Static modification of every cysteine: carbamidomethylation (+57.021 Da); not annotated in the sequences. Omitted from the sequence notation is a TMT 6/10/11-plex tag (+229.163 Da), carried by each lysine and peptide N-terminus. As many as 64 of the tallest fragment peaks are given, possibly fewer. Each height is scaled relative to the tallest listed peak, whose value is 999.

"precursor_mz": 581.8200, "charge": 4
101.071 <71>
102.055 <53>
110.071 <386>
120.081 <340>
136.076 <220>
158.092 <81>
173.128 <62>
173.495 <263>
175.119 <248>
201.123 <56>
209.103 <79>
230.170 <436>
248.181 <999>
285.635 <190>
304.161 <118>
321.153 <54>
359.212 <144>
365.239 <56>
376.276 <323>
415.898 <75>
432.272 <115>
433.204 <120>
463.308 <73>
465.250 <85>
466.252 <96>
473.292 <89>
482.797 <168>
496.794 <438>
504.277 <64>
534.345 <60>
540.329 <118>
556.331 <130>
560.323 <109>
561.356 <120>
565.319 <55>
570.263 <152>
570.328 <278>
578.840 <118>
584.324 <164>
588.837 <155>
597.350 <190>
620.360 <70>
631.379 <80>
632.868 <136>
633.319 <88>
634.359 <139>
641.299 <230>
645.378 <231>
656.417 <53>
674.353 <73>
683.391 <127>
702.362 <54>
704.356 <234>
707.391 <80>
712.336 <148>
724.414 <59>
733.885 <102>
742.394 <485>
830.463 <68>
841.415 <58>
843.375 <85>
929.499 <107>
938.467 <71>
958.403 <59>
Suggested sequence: KVTYENAYGQFVGPHR
Certainty: very likely, 90%
Formula: C101[13C]8H164N26[15N]2O28
Calculated mass: 2323.2479 Da
Precursor mass error: +1.3 ppm
Cleavages seen: 6 of 15
Order not fixed by the main ion series: K1-E5, Y8-F11, G13-H15
Annotation:
230.170,whole tag
110.071,H immonium
120.081,F immonium
175.119,y1+
136.076,Y immonium
597.350,b6++
588.837,b6-NH3++
632.868,b7++
540.329,b5++
466.252,y4+
158.092,y1-NH3+
101.071,Q immonium
565.319,y5+
102.055,E immonium
Likely interfering peptide: KFEEFQTDMAAHEER, charge 4, m/z 582.29; its peaks: y2+ 304.161, y3+ 433.204, y4+ 570.263, y5+ 641.299, y6+ 712.336, y7+ 843.375, y8+ 958.403

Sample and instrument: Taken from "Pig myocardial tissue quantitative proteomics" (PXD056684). Sample species: Sus scrofa domesticus. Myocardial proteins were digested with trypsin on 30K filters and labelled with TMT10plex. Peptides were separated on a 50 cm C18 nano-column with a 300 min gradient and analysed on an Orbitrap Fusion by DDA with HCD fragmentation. Experimental condition: strain: Large White; material: myocardial tissue. Proteolysis was carried out with trypsin. The instrument in this experiment was Orbitrap Fusion; ions were fragmented by HCD.